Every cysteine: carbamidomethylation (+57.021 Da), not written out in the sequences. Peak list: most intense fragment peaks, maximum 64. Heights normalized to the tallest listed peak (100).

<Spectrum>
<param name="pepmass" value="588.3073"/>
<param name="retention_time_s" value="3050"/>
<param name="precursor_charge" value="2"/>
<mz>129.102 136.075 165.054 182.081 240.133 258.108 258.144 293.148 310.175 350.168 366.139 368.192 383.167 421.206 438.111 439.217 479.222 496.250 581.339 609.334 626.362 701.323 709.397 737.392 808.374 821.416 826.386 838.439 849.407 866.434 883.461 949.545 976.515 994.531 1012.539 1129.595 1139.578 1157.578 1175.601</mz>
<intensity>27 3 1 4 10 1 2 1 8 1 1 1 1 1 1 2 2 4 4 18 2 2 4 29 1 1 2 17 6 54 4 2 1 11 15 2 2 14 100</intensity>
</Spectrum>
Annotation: 136.08 is imm(Y) | 182.08 is y_1 | 240.13 is int EK-H2O | 258.11 is int QE | 258.14 is int EK | 293.15 is y_2-NH3 | 310.18 is y_2 | 366.14 is b_3-NH3 | 383.17 is b_3 | 421.21 is y_3-H2O | 439.22 is y_3 | 479.22 is b_4-NH3 | 496.25 is b_4 | 581.34 is a_5 | 609.33 is b_5 | 709.40 is a_6 | 737.39 is b_6 | 838.44 is a_7 | 849.41 is b_7-NH3 | 866.43 is b_7 | 949.55 is y_7 | 976.52 is b_8-H2O | 994.53 is b_8 | 1175.60 is precursor
Best candidate: [Gln->pyro-Glu]-QDRLLQEKY - 99%
Elemental formula: C52H82N14O17
Monoisotopic mass: 1174.5982 Da
Bond coverage: 7 of 8
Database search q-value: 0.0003
Measured neutral mass: 1174.600 Da
Order not fixed by the main ion series: Q1-D2

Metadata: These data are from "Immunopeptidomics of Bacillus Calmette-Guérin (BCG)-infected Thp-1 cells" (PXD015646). Conditions of this sample: organism: Homo sapiens infected with Mycobacterium bovis BCG; strain: THP-1; material: macrophage-like cells (PMA-differentiated); treatment: infection with BCG-GFP; extract: HLA class I-bound peptides (W6/32 immunoprecipitation); fraction: pooled odd HPLC fractions. These peptides were analyzed without prior protease digestion. Note that the instrument was Orbitrap Fusion Lumos.